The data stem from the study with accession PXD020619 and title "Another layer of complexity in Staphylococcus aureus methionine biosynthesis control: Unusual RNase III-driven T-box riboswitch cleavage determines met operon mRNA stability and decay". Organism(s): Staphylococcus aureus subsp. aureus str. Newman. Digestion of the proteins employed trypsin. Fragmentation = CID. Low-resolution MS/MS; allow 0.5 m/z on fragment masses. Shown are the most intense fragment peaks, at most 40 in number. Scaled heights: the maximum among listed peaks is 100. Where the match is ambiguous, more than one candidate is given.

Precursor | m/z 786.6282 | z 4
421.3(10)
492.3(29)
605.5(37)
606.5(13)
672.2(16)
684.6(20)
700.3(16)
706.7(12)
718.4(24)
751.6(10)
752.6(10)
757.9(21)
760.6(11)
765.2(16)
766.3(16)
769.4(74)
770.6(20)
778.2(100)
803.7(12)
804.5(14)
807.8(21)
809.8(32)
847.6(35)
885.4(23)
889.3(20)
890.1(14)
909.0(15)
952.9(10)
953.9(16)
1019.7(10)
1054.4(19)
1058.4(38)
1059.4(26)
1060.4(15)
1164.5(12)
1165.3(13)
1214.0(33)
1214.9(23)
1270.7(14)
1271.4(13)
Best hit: VSNSNHGQNVSNEYVNKENPDVILAMDR
How sure: strong
Also possible: none close
Mods: none
Chemical formula: C130H207N41O48S
Bonds covered: 10 of 27
Protein match: Ferrichrome ABC transporter lipoprotein (NWMN_0705, A0A0H3KF36)
Position in protein: 255-282
Stretches of unproven order: V1-V10, S11-N12, V15-N19, P20-D21, M26-R28
Annotation:
421.3(10) y3
492.3(29) y4
605.5(37) y5
606.5(13) y5 iso1
672.2(16) ?
684.6(20) b13++
700.3(16) ?
706.7(12) ?
718.4(24) y6
751.6(10) ?
752.6(10) ?
757.9(21) ?
760.6(11) ?
765.2(16) ?
766.3(16) ?
769.4(74) ?
770.6(20) ?
778.2(100) ?
803.7(12) ?
804.5(14) ?
807.8(21) y14++
809.8(32) b22+++
847.6(35) ?
885.4(23) ?
889.3(20) y15++
890.1(14) ?
909.0(15) ?
952.9(10) ?
953.9(16) y16++
1019.7(10) ?
1054.4(19) y18++
1058.4(38) b19++
1059.4(26) ?
1060.4(15) ?
1164.5(12) b21++
1165.3(13) ?
1214.0(33) b22++
1214.9(23) ?
1270.7(14) ?
1271.4(13) ?